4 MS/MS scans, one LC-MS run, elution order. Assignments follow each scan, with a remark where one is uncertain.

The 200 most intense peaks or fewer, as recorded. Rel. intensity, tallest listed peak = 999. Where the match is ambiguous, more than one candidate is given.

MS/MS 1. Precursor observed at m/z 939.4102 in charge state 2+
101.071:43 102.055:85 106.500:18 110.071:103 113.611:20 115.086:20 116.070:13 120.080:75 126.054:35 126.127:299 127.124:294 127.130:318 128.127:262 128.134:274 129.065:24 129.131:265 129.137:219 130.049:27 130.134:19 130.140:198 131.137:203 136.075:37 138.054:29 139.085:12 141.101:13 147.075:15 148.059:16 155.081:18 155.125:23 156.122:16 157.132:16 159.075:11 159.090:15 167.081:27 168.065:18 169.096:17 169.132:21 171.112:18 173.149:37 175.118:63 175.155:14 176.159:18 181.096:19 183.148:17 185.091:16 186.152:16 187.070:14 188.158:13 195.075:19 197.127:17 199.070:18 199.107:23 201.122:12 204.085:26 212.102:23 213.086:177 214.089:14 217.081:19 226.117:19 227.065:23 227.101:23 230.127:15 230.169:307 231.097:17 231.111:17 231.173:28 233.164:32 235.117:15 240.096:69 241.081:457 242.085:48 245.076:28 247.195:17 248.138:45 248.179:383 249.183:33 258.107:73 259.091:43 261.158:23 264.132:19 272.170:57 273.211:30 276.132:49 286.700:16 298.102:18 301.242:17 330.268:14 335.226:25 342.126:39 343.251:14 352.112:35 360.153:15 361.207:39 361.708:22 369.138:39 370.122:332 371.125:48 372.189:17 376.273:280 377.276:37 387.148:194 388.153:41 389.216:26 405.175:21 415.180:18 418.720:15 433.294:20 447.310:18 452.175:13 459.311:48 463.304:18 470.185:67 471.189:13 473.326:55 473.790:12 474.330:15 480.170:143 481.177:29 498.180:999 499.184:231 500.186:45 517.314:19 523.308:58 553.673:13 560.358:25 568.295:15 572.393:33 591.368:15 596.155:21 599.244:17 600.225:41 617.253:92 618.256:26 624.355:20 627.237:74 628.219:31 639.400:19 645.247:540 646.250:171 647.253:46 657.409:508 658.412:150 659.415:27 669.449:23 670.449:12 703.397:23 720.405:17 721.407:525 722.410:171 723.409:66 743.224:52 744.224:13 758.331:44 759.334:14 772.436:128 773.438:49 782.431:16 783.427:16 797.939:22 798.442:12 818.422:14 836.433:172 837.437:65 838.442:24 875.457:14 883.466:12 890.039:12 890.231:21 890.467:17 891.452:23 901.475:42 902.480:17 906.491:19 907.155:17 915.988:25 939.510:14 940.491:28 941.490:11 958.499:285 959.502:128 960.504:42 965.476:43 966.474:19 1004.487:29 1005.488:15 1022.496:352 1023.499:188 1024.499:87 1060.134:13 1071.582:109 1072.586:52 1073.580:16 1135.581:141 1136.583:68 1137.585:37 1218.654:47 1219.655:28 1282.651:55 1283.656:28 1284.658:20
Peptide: (+42.01)-S(+79.97)EEQFLGEDPTM(+15.99)K(+229.16) (confident, 99%)
Fragment annotation: 498.180: b4-H3PO4 | 645.247: b5-H3PO4 | 721.407: y4 | 657.409: y4-CH4SO | 241.081: b2-H3PO4 | 1022.496: y7 | 370.122: b3-H3PO4 | 127.130: tag reporter | 230.169: cleaved tag | 126.127: tag reporter | 127.124: tag reporter | 958.499: y7-CH4SO | 376.273: y1 | 128.134: tag reporter | 129.131: tag reporter | 128.127: tag reporter | 499.184: b4-H3PO4 13C | 129.137: tag reporter | 131.137: tag reporter | 130.140: tag reporter | 387.148: int EEQ | 1023.499: y7 13C | 213.086: int DP | 836.433: y5 | 646.250: b5-H3PO4 13C | 722.410: y4 13C | 658.412: y4-CH4SO 13C | 1135.581: y8 | 959.502: y7-CH4SO 13C | 772.436: y5-CH4SO | 1071.582: y8-CH4SO | 1024.499: y7 13C2 | 102.055: E immonium | 120.080: F immonium | 258.107: int EQ | 240.096: int EQ-H2O | 1136.583: y8 13C | 723.409: y4 13C2 | 837.437: y5 13C | 523.308: y2 | 1282.651: y9 | 1072.586: y8-CH4SO 13C | 743.224: b5 | 773.438: y5-CH4SO 13C | 276.132: int QF | 371.125: b3-H3PO4 13C | 459.311: y2-CH4SO | 242.085: b2-H3PO4 13C | 1218.654: y9-CH4SO | 647.253: b5-H3PO4 13C2 | 500.186: b4-H3PO4 13C2 | 248.138: int QF-CO | 758.331: b6-H3PO4 | 101.071: Q immonium | 259.091: int EE | 965.476: y6 | 960.504: y7-CH4SO 13C2 | 901.475: y6-CH4SO | 388.153: int EEQ 13C | 369.138: int EEQ-H2O | 342.126: int EDP | 377.276: y1 13C | 1137.585: y8 13C2 | 233.164: int FL-CO | 1004.487: y7-H2O | 245.076: int ED | 1219.655: y9-CH4SO 13C | 231.173: cleaved tag 13C | 1283.656: y9 13C | 659.415: y4-CH4SO 13C2 | 389.216: int QFL | 560.358: y3-CH4SO | 838.442: y5 13C2 | 199.107: int PT | 703.397: y4-H2O | 227.065: int ED-H2O | 261.158: int FL | 596.155: b4 | 405.175: int EQF | 1284.658: y9 13C2 | 624.355: y3 | 966.474: y6 13C | 130.134: tag reporter | 217.081: int ED-CO | 181.096: int PT-H2O | 171.112: int LG | 415.180: int LGED | 231.097: int EE-CO | 902.480: y6-CH4SO 13C | 185.091: int DP-CO | 568.295: y8 2+ | 1005.488: y7-H2O 13C | 187.070: int GE | 214.089: int DP 13C | 759.334: b6-H3PO4 13C | 818.422: y5-H2O | 744.224: b5 13C | 159.075: int GE-CO

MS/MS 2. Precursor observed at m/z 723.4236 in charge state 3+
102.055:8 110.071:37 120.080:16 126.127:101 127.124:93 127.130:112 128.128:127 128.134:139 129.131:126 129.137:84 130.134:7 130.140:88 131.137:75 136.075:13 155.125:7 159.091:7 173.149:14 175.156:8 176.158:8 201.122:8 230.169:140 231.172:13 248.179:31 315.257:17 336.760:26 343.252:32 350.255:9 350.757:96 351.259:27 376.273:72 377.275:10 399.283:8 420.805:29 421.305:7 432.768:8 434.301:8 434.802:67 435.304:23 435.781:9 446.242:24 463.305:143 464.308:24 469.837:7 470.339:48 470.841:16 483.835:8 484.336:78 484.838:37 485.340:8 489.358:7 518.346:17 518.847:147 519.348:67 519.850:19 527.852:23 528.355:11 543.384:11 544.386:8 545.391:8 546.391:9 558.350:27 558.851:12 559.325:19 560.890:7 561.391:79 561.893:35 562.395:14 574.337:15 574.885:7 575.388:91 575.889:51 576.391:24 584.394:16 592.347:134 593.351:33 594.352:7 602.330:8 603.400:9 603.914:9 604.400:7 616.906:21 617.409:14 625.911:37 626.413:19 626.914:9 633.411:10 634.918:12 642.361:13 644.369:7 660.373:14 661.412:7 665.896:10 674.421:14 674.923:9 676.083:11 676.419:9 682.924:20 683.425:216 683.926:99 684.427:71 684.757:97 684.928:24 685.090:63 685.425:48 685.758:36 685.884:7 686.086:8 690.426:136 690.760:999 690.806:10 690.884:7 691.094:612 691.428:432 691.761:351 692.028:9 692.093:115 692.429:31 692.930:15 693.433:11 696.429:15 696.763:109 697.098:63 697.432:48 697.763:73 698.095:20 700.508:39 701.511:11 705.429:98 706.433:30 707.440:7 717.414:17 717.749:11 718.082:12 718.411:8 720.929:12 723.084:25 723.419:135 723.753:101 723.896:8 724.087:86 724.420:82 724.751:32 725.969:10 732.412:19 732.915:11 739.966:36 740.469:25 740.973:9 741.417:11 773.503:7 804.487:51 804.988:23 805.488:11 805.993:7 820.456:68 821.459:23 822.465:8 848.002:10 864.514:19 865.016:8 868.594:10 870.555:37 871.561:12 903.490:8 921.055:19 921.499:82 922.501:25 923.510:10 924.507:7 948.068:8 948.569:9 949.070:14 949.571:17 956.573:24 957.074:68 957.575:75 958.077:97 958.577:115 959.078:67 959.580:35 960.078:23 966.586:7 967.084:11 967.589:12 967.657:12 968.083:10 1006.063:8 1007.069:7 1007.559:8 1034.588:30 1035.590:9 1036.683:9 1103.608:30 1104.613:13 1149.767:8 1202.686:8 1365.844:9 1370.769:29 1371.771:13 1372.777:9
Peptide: (+229.16)-LK(+229.16)PAVS(+79.97)ITDIESK(+229.16) (confident, 99%)
Fragment annotation: 690.760: precursor-H3PO4 3+ | 691.094: precursor-H3PO4 3+ 13C | 691.428: precursor-H3PO4 3+ 13C2 | 691.761: precursor-H3PO4 3+ 13C3 | 683.425: b9-H3PO4 2+ | 518.847: b6-H3PO4 2+ | 463.305: y2 | 230.169: cleaved tag | 128.134: tag reporter | 723.419: precursor 3+ | 592.347: y3 | 128.128: tag reporter | 129.131: tag reporter | 127.130: tag reporter | 723.753: precursor 3+ 13C | 126.127: tag reporter | 683.926: b9-H3PO4 2+ 13C | 705.429: y4 | 350.757: b2 2+ | 127.124: tag reporter | 575.388: b7-H3PO4 2+ | 130.140: tag reporter | 724.087: precursor 3+ 13C2 | 129.137: tag reporter | 921.499: y6 | 724.420: precursor 3+ 13C3 | 484.336: b5 2+ | 131.137: tag reporter | 376.273: y1 | 684.427: b9-H3PO4 2+ 13C2 | 820.456: y5 | 434.802: b4 2+ | 519.348: b6-H3PO4 2+ 13C | 804.487: b11-H3PO4 2+ | 575.889: b7-H3PO4 2+ 13C | 700.508: b2 | 484.838: b5 2+ 13C | 625.911: b8-H3PO4 2+ | 739.966: b10-H3PO4 2+ | 593.351: y3 13C | 343.252: b1 | 1103.608: y8-H3PO4 | 1034.588: y7 | 706.433: y4 13C | 1370.769: y11-H3PO4 | 351.259: b2 2+ 13C | 922.501: y6 13C | 740.469: b10-H3PO4 2+ 13C | 576.391: b7-H3PO4 2+ 13C2 | 464.308: y2 13C | 684.928: b9-H3PO4 2+ 13C3 | 435.304: b4 2+ 13C | 804.988: b11-H3PO4 2+ 13C | 821.459: y5 13C | 626.413: b8-H3PO4 2+ 13C | 732.412: b9 2+ | 559.325: b6-NH3 2+ | 519.850: b6-H3PO4 2+ 13C2 | 864.514: y12-H3PO4 2+ | 717.414: precursor-H2O 3+ | 315.257: a1 | 574.337: y3-H2O | 1104.613: y8-H3PO4 13C | 1371.771: y11-H3PO4 13C | 231.172: cleaved tag 13C | 718.082: precursor-H2O 3+ 13C2 | 967.657: b5 | 732.915: b9 2+ 13C | 717.749: precursor-H2O 3+ 13C | 701.511: b2 13C | 805.488: b11-H3PO4 2+ 13C2 | 848.002: b12-H3PO4 2+ | 377.275: y1 13C | 868.594: b4 | 665.896: b8-H2O 2+ | 923.510: y6 13C2 | 740.973: b10-H3PO4 2+ 13C2 | 1372.777: y11-H3PO4 13C2 | 626.914: b8-H3PO4 2+ 13C2 | 1035.590: y7 13C | 1036.683: b6-H3PO4 | 1365.844: b9-H3PO4 | 1149.767: b7-H3PO4 | 102.055: E immonium | 485.340: b5 2+ 13C2 | 399.283: b3 2+ | 865.016: y12-H3PO4 2+ 13C | 1202.686: y9-H3PO4 | 718.411: precursor-H2O 3+ 13C3 | 903.490: y6-H2O | 822.465: y5 13C2 | 130.134: tag reporter | 685.884: y11-H3PO4 2+ | 594.352: y3 13C2 | 924.507: y6 13C3 | 707.440: y4 13C2 | 805.993: b11-H3PO4 2+ 13C3

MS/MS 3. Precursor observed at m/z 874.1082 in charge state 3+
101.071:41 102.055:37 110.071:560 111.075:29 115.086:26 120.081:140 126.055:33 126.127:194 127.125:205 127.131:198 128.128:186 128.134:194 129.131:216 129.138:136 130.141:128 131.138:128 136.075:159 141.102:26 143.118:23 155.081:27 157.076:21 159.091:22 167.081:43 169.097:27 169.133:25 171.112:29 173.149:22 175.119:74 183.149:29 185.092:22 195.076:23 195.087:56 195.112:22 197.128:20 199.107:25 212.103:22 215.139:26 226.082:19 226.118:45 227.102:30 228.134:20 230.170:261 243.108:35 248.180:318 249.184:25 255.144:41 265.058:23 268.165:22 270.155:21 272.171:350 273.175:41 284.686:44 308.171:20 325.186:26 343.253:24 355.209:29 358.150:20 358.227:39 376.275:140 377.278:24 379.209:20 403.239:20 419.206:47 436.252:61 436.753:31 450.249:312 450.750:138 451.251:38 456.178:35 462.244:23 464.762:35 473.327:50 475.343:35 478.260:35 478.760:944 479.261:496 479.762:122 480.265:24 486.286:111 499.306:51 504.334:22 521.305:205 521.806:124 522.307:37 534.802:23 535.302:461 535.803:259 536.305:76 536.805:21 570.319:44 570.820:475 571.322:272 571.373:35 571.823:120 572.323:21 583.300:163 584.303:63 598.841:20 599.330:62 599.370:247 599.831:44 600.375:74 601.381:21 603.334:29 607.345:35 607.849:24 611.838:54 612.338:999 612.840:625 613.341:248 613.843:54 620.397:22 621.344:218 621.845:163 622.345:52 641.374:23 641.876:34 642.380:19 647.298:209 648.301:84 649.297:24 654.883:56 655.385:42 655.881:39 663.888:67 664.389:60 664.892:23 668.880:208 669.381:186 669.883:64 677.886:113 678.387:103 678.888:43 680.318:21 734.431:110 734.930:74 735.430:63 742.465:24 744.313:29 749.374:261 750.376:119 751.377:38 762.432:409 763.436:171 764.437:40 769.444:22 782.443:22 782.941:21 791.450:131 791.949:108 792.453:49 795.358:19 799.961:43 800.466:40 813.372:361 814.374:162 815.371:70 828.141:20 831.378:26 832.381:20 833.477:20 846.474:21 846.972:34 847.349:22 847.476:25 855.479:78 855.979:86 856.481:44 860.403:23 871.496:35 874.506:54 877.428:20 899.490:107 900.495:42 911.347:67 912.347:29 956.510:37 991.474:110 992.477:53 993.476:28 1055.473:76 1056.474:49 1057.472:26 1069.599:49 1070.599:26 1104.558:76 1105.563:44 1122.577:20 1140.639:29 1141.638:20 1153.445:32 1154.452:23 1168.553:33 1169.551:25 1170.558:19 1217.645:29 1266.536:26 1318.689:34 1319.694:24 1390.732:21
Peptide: (+229.16)-QGAIYHGLATLLNQPS(+79.97)PMM(+15.99)PR (probable, 90%); (+229.16)-QGAIYHGLATLLNQPS(+79.97)PM(+15.99)MPR (unlikely, 5%)
The peaks do not settle the modification site.
Fragment annotation under the best match: 612.338: b10-H2O 2+ | 478.760: b7 2+ | 612.840: b10-H2O 2+ 13C | 110.071: H immonium | 479.261: b7 2+ 13C | 570.820: b9 2+ | 535.302: b8 2+ | 762.432: b5 | 813.372: y7-H3PO4 | 272.171: y2 | 450.249: b6 2+ | 571.322: b9 2+ 13C | 230.170: cleaved tag | 535.803: b8 2+ 13C | 613.341: b10-H2O 2+ 13C2 | 599.370: b4 | 621.344: b10 2+ | 129.131: tag reporter | 647.298: y5 | 668.880: b11-H2O 2+ | 127.125: tag reporter | 127.131: tag reporter | 126.127: tag reporter | 128.134: tag reporter | 669.381: b11-H2O 2+ 13C | 128.128: tag reporter | 763.436: b5 13C | 621.845: b10 2+ 13C | 583.300: y5-CH4SO | 814.374: y7-H3PO4 13C | 136.075: Y immonium | 450.750: b6 2+ 13C | 129.138: tag reporter | 791.450: b13 2+ | 131.138: tag reporter | 130.141: tag reporter | 479.762: b7 2+ 13C2 | 571.823: b9 2+ 13C2 | 677.886: b11 2+ | 486.286: b3 | 734.431: b12 2+ | 791.949: b13 2+ 13C | 899.490: b6 | 678.387: b11 2+ 13C | 855.979: b14 2+ 13C | 648.301: y5 13C | 855.479: b14 2+ | 536.305: b8 2+ 13C2 | 1055.473: y9-H3PO4 | 175.119: y1 | 734.930: b12 2+ 13C | 600.375: b4 13C | 815.371: y7-H3PO4 13C2 | 911.347: y7 | 669.883: b11-H2O 2+ 13C2 | 735.430: b12 2+ 13C2 | 584.303: y5-CH4SO 13C | 195.087: int HG | 613.843: b10-H2O 2+ 13C3 | 622.345: b10 2+ 13C2 | 792.453: b13 2+ 13C2 | 1069.599: b8 | 1056.474: y9-H3PO4 13C | 419.206: y3 | 226.118: int QP | 856.481: b14 2+ 13C2 | 678.888: b11 2+ 13C2 | 900.495: b6 13C | 255.144: y2-NH3 | 101.071: Q immonium | 273.175: y2 13C | 764.437: b5 13C2 | 358.227: b1 | 451.251: b6 2+ 13C2 | 956.510: b7 | 871.496: a6 | 243.108: int NQ | 571.373: a4 | 456.178: y7 2+ | 846.972: b14-NH3 2+ | 1168.553: y10-H3PO4 | 1153.445: y9 | 912.347: y7 13C | 1140.639: b9 | 111.075: H immonium 13C | 355.209: y3-CH4SO | 171.112: int GL | 1266.536: y10 | 1070.599: b8 13C | 215.139: int TL | 1057.472: y9-H3PO4 13C2 | 847.476: b14-NH3 2+ 13C | 1169.551: y10-H3PO4 13C | 480.265: b7 2+ 13C3 | 265.058: int PS(+79.97) | 1154.452: y9 13C | 143.118: int GL-CO | 782.443: b13-H2O 2+ | 847.349: y7-CH4SO | 536.805: b8 2+ 13C3 | 601.381: b4 13C2 | 782.941: b13-H2O 2+ 13C | 572.323: b9 2+ 13C3 | 846.474: b14-H2O 2+ | 379.209: int HGLA | 358.150: int YHG | 308.171: int HGL | 1141.638: b9 13C | 228.134: int LN | 197.128: int TL-H2O | 1170.558: y10-H3PO4 13C2

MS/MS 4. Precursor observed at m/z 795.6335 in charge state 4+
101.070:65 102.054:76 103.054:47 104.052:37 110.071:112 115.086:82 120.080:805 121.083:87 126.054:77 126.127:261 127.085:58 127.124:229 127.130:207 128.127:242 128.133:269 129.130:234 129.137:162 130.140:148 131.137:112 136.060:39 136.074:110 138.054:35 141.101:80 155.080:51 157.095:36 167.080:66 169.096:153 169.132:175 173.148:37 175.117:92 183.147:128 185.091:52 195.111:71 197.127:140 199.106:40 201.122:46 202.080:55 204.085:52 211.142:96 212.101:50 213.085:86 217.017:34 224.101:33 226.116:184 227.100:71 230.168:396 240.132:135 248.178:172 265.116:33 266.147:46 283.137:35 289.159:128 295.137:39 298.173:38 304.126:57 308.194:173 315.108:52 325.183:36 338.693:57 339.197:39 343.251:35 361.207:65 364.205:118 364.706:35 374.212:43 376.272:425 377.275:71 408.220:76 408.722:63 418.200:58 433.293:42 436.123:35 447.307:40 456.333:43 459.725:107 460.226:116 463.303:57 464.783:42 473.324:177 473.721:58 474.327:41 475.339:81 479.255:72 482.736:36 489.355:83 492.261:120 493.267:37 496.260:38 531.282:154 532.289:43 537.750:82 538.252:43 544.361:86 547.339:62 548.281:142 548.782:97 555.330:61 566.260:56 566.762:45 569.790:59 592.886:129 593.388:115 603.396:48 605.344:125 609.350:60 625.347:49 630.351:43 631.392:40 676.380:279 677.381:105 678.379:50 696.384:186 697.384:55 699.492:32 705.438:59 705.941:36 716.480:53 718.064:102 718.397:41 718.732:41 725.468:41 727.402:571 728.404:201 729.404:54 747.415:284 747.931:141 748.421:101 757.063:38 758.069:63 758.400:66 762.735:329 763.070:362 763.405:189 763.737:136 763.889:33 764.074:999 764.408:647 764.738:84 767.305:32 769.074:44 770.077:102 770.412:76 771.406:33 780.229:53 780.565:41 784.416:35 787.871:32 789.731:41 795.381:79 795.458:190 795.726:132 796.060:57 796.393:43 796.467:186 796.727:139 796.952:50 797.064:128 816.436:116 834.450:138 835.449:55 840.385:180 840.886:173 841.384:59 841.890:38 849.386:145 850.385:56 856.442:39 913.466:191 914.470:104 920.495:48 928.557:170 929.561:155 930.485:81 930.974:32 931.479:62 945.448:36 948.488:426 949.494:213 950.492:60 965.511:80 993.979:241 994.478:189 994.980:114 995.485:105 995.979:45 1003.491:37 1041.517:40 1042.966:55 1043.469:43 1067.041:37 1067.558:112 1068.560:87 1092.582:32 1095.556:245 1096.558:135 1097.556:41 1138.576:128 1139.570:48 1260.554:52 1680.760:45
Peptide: (+229.16)-FDLAASNFPPLPGC(+57.02)SAS(+79.97)PQGEPVLENR (likely, 80%); (+229.16)-FDLAASNFPPLPGC(+57.02)S(+79.97)ASPQGEPVLENR (unlikely, 15%)
The peaks do not settle the modification site.
Fragment annotation under the best match: 120.080: F immonium | 727.402: y6 | 948.488: b7 | 230.168: cleaved tag | 747.415: b5 | 676.380: b4 | 128.133: tag reporter | 126.127: tag reporter | 1095.556: b8 | 128.127: tag reporter | 993.979: y19-H3PO4 2+ | 129.130: tag reporter | 127.124: tag reporter | 949.494: b7 13C | 127.130: tag reporter | 728.404: y6 13C | 913.466: y8 | 994.478: y19-H3PO4 2+ 13C | 840.385: y16-H3PO4 2+ | 840.886: y16-H3PO4 2+ 13C | 308.194: int PPL | 129.137: tag reporter | 531.282: y4 | 130.140: tag reporter | 834.450: b6 | 1096.558: b8 13C | 289.159: y2 | 1138.576: y10 | 605.344: b3 | 492.261: b2 | 364.205: y6 2+ | 816.436: b6-H2O | 994.980: y19-H3PO4 2+ 13C2 | 1067.558: a8 | 131.137: tag reporter | 995.485: y19-H3PO4 2+ 13C3 | 677.381: b4 13C | 914.470: y8 13C | 748.421: b5 13C | 175.117: y1 | 1068.560: a8 13C | 121.083: F immonium 13C | 930.485: b7-H2O | 102.054: E immonium | 101.070: Q immonium | 950.492: b7 13C2 | 569.790: y10 2+ | 841.384: y16-H3PO4 2+ 13C2 | 418.200: y3 | 835.449: b6 13C | 1042.966: y19 2+ | 729.404: y6 13C2 | 315.108: int PGC(+57.02) | 678.379: b4 13C2 | 1139.570: y10 13C | 920.495: a7 | 266.147: y4 2+ | 1043.469: y19 2+ 13C | 630.351: y5 | 532.289: y4 13C | 1097.556: b8 13C2 | 1041.517: y9 | 856.442: y7 | 841.890: y16-H3PO4 2+ 13C3 | 493.267: b2 13C | 945.448: y18-H3PO4 2+ | 364.706: y6 2+ 13C | 283.137: int PQG

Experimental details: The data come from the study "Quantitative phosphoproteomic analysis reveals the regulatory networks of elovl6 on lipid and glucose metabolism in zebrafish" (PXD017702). Source species: Danio rerio. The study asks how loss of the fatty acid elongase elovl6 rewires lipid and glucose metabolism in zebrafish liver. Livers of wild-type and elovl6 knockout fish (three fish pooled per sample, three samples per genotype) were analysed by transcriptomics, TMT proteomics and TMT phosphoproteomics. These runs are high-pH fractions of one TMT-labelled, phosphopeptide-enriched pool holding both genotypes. Experimental condition: material: liver; extract: IMAC phosphopeptide enrichment; tmt mix: wild type and elovl6 knockout livers. The digestion used trypsin. For these measurements the instrument was Q Exactive Plus and fragmentation was done by HCD.